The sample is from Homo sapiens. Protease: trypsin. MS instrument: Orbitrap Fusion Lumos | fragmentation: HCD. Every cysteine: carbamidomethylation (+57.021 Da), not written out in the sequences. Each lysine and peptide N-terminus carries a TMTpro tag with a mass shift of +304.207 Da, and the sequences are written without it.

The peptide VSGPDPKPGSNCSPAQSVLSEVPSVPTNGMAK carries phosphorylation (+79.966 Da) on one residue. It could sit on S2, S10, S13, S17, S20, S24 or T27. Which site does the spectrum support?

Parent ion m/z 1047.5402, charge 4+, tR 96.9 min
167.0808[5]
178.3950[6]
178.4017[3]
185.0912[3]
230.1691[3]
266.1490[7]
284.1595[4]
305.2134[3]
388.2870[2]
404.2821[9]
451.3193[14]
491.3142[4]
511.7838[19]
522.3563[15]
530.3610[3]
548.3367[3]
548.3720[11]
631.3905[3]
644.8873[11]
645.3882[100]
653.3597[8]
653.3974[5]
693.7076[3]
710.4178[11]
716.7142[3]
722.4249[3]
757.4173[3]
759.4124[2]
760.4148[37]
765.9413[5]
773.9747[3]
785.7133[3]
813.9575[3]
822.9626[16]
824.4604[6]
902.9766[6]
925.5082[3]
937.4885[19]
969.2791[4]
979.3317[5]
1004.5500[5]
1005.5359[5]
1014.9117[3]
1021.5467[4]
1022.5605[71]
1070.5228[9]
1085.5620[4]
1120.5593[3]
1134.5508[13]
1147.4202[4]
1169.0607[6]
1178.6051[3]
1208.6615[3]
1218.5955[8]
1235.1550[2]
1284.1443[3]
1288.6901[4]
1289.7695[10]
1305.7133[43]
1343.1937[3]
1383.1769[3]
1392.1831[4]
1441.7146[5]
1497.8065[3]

Judged by b10^2+ at 765.9413, b11^2+ at 822.9626 and b12^2+ at 902.9766, the fit is to S13 and not to S10. b15^2+ at 1070.5228 and b16^2+ at 1134.5508 can be matched with the modification on S13, but not with it on S17. The site that agrees with b15^2+ at 1070.5228, b16^2+ at 1134.5508 and b19^2+ at 1284.1443 is S13 and not S20. The position is S13, as in VSGPDPKPGSNCS[Phospho]PAQSVLSEVPSVPTNGMAK.

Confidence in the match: high
Ions assigned: 451.3193 [y1], 522.3563 [y2], 653.3974 [y3], 710.4178 [y4], 824.4604 [y5], 925.5082 [y6], 1022.5605 [y7], 511.7838 [y7^2+], 1208.6615 [y9], 1305.7133 [y10], 653.3597 [y10^2+], 404.2821 [b1], 491.3142 [b2], 548.3367 [b3], 645.3882 [b4], 760.4148 [b5], 1289.7695 [b7], 722.4249 [b9^2+], 765.9413 [b10^2+], 822.9626 [b11^2+], 902.9766 [b12^2+], 1070.5228 [b15^2+], 1134.5508 [b16^2+], 1284.1443 [b19^2+], 1392.1831 [b21^2+], 1441.7146 [b22^2+], 1004.5500 [y7-H2O], 1005.5359 [y7-NH3], 1288.6901 [y10-NH3], 813.9575 [b11-H2O^2+], 937.4885 [b13-H3PO4^2+], 1085.5620 [b16-H3PO4^2+], 1169.0607 [b17-H2O^2+], 1178.6051 [b18-H3PO4^2+], 1218.5955 [b18-H2O^2+], 1235.1550 [b19-H3PO4^2+], 1343.1937 [b21-H3PO4^2+], 1383.1769 [b21-H2O^2+], 167.0808 [internal-PS-H2O], 185.0912 [internal-PS], 266.1490 [internal-VPS-H2O], 284.1595 [internal-VPS], 530.3610 [internal-PK], 305.2134 [whole tag]